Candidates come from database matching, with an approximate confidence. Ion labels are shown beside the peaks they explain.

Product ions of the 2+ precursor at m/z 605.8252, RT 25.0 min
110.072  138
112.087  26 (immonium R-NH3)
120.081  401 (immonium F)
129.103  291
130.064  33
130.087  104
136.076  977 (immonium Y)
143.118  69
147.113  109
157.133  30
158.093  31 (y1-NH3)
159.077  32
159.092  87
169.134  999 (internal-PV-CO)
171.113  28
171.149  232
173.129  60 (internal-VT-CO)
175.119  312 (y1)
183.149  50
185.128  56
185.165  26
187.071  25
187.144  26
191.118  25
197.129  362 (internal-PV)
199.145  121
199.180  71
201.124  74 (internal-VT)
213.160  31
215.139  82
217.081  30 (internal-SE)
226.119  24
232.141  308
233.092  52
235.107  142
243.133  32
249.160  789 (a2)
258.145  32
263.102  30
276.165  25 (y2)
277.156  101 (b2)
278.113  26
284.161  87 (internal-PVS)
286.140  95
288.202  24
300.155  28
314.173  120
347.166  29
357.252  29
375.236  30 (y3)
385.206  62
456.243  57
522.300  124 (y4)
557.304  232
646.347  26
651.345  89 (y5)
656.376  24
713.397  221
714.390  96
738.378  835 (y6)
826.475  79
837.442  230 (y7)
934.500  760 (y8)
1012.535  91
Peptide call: YIPVSEFVTR [secure, 99%]
Molecular formula: C57H87N13O16
Monoisotopic mass: 1209.6394 Da
Explained intensity: 64%
Bond coverage: 8 of 9
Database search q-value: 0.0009
Order taken from the database: Y1-I2

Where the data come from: Cleaved with trypsin. Measurements were performed with Q Exactive as the instrument.